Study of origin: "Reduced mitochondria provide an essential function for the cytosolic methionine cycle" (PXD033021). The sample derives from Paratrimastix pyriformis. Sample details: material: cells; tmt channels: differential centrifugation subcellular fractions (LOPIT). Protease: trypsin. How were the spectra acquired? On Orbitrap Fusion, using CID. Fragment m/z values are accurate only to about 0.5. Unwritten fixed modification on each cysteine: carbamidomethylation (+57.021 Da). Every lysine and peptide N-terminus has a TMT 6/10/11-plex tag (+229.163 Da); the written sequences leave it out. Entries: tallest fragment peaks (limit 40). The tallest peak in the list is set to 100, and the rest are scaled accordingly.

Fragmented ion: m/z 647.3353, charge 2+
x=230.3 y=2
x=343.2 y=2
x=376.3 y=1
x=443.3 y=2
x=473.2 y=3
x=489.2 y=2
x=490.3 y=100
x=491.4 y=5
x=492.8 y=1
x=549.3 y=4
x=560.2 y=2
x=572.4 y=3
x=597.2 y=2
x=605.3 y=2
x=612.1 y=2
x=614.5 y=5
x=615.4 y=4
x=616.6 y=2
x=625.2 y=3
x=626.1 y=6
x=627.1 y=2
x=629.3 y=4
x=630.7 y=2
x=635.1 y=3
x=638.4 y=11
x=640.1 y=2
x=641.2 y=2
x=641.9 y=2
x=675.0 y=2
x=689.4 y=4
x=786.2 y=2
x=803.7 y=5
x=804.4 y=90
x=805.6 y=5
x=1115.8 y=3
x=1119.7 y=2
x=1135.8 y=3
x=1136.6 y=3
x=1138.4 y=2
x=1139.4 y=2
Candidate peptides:
1. STAAEDPFAR, 99%
Molecular formula: C53[13C]4H89N14[15N]O19
Cleavages seen: 3 of 9
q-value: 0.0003
Organism: Paratrimastix pyriformis
Measured neutral mass: 1292.656 Da
Order taken from the database: S1-E5, P7-A9
Explained peaks: 490.3 [y(4)], 605.3 [y(5)], 689.4 [b(5)], 804.4 [b(6)], 1119.7 [b(9)], 473.2 [y(4)-NH3], 638.4 [p-H2O++], 491.4 [y(4) isotope], 805.6 [b(6) isotope]